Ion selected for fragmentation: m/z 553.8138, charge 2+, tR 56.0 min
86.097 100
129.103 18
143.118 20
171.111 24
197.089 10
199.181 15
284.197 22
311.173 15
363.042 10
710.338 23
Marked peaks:
* 710.338 = y(7)
* 171.111 = b(2)
* 284.197 = b(3)
* 129.103 = y(1)-H2O
* 143.118 = a(2)
* 86.097 = imm L/I
Peptide candidates: {"IGLIGYTNAGK": "90%"}
Modified residues: none | Calculated mass: 1105.6132 Da | Error: -0.1 ppm | Bond coverage: 3 of 10 | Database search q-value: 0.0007 | Precursor neutral mass: 1105.613 Da | Order not shown by the fragments: I1-G2, G5-K11

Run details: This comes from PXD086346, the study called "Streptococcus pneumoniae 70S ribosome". Sample source (organism): Streptococcus pneumoniae TIGR4. Experimental condition: strain: TIGR4; material: purified 70S ribosome; extract: in-gel trypsin digest, three gel slices. Digestion was done with trypsin. Spectra from Q Exactive HF.